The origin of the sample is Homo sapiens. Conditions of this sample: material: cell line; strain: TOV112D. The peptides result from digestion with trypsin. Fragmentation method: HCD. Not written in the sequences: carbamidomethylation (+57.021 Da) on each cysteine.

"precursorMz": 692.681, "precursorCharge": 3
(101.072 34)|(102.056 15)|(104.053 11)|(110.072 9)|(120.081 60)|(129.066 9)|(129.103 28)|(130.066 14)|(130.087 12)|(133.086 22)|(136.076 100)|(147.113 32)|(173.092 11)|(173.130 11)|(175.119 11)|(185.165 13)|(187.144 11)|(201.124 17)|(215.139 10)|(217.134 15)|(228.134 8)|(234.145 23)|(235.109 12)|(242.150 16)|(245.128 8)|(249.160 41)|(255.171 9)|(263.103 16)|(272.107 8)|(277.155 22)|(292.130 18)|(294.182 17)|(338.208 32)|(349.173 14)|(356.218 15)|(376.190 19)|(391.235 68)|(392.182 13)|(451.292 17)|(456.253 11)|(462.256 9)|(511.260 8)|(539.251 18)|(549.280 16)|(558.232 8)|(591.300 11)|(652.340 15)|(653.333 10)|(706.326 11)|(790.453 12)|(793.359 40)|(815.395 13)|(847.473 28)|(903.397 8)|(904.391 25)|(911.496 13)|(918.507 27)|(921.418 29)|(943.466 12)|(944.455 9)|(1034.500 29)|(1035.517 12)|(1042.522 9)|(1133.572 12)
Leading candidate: YIDFLYQVLQSDELDSK
Confidence: confident
Runners-up: n/a
Elemental formula: C95H142N20O32
Matched intensity: 60%
Taxon: Homo sapiens
Identified fragments: 101.07 immonium Q, 102.06 immonium E, 120.08 immonium F, 129.10 y1-H2O+, 130.09 y1-NH3+, 136.08 immonium Y, 147.11 y1+, 228.13 internal-QV, 234.15 y2+, 235.11 internal-DF-CO, 242.15 internal-LQ, 249.16 a2+, 263.10 internal-DF, 277.16 b2+, 292.13 internal-YQ, 349.17 y3+, 376.19 internal-IDF, 392.18 b3+, 462.26 y4+, 511.26 a4+, 539.25 b4+, 591.30 y5+, 652.34 b5+, 706.33 y6+, 793.36 y7+, 815.40 b6+, 904.39 y8-NH3+, 921.42 y8+, 943.47 b7+, 1034.50 y9+, 1042.52 b8+, 1133.57 y10+